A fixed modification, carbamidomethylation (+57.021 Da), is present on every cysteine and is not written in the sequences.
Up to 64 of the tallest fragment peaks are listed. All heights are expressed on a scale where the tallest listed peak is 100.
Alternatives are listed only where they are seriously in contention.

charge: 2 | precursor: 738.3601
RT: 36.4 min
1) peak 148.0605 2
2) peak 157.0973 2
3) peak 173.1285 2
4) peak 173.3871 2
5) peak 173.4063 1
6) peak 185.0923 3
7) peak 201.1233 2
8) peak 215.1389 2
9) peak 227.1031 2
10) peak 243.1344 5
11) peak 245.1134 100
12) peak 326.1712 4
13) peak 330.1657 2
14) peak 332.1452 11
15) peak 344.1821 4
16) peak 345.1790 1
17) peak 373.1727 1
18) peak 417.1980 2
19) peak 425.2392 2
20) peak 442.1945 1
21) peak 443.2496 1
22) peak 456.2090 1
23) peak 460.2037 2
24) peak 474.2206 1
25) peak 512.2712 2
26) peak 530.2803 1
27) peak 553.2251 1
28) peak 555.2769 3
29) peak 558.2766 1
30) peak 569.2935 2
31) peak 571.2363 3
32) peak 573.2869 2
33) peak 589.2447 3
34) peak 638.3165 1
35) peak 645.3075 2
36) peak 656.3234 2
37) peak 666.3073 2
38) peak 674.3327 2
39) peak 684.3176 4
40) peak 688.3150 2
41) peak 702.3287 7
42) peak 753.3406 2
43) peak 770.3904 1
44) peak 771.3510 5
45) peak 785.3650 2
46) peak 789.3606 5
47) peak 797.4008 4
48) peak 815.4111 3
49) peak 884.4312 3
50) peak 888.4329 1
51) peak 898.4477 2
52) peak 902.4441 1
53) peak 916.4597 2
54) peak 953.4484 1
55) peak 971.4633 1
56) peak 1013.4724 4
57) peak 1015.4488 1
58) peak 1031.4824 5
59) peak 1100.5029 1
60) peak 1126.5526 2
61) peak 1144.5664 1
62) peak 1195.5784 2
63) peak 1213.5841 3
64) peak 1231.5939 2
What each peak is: y1 = 148.0605 | internal VG = 157.0973 | internal TV-CO = 173.1285 | internal SP = 185.0923 | internal TV = 201.1233 | a2 = 215.1389 | y2-H2O = 227.1031 | b2 = 243.1344 | y2 = 245.1134 | b3-H2O = 326.1712 | internal ETV = 330.1657 | y3 = 332.1452 | b3 = 344.1821 | internal TVGS = 345.1790 | internal GSDI = 373.1727 | internal SDIT = 417.1980 | b4-H2O = 425.2392 | b4 = 443.2496 | b6-H2O = 569.2935 | a7 = 674.3327 | b7-H2O = 684.3176 | b7 = 702.3287 | b8-H2O = 797.4008 | b8 = 815.4111 | b9-H2O = 898.4477 | b9 = 916.4597 | b10-H2O = 1013.4724 | y10-H2O = 1015.4488 | b10 = 1031.4824 | b11-H2O = 1126.5526 | b11 = 1144.5664 | b12-H2O = 1213.5841 | b12 = 1231.5939
Peptide call: LETVGSDITDLSPE - 98%
Molecular formula: C62H102N14O27; Theoretical neutral mass: 1474.7039 Da; Matched intensity: 76%; Bonds covered: 10 of 13; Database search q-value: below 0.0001; From protein: YecA family protein (FEAC_00450, A0A0D8FXV6); Protein positions: 187-200

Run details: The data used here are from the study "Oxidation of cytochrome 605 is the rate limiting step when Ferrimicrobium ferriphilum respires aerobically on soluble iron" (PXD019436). Sampled organism(s): Ferrimicrobium acidiphilum DSM 19497. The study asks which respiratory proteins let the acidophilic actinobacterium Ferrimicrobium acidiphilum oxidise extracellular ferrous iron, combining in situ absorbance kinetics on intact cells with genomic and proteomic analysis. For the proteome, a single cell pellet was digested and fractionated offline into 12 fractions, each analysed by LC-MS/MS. Conditions of this sample: run type: fraction series; strain: DSM 19497; material: cells; fraction: basic reverse phase fraction 04. Protease for the digest: trypsin. The spectra come from Orbitrap Fusion, and fragmentation was by HCD.